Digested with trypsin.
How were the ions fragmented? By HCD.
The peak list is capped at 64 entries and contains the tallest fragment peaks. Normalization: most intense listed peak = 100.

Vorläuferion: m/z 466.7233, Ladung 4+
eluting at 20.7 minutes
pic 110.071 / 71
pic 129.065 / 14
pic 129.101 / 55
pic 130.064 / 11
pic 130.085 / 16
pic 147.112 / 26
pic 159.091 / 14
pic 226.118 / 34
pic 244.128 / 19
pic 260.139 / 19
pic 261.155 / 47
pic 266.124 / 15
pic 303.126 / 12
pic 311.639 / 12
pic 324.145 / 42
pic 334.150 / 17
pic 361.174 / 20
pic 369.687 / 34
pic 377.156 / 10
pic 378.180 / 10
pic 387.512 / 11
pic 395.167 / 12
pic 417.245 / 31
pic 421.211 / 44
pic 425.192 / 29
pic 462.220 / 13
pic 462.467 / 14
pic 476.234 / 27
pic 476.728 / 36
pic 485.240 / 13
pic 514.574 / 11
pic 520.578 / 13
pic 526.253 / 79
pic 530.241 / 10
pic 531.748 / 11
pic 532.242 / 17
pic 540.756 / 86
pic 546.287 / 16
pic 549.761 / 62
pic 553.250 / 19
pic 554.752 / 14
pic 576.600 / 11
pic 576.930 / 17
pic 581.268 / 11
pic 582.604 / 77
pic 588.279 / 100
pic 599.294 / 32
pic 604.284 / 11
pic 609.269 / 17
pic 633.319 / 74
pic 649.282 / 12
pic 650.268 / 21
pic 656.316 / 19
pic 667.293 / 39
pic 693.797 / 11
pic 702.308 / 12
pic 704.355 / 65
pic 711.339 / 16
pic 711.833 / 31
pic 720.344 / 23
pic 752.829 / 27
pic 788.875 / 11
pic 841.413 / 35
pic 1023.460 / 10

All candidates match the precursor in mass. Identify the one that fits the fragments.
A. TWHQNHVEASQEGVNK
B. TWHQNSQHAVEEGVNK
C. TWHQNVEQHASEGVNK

Answer C: TWHQNVEQHASEGVNK.

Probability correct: 0.99
Fragment annotation:
110.07 → H immonium
129.10 → y1-H2O
130.09 → y1-NH3
147.11 → y1
159.09 → W immonium
244.13 → y2-NH3
260.14 → a2
261.16 → y2
266.12 → int. HQ
324.15 → int. WH
334.15 → b5^2+
377.16 → int. EQH-H2O
387.51 → b9^3+
395.17 → int. EQH
417.25 → y4
421.21 → y8^2+
425.19 → b3
462.22 → prec-H2O^4+
462.47 → prec-NH3^4+
476.23 → y9-H2O^2+
476.73 → y9-NH3^2+
485.24 → y9^2+
526.25 → y14^3+
540.76 → y10-H2O^2+
546.29 → y5
549.76 → y10^2+
553.25 → b4
588.28 → y15^3+
599.29 → y11^2+
633.32 → y6
649.28 → b5-H2O
650.27 → b5-NH3
656.32 → y12^2+
667.29 → b5
704.36 → y7
711.34 → y13-H2O^2+
711.83 → y13-NH3^2+
720.34 → y13^2+
752.83 → b13^2+
788.88 → y14^2+
841.41 → y8
1023.46 → b8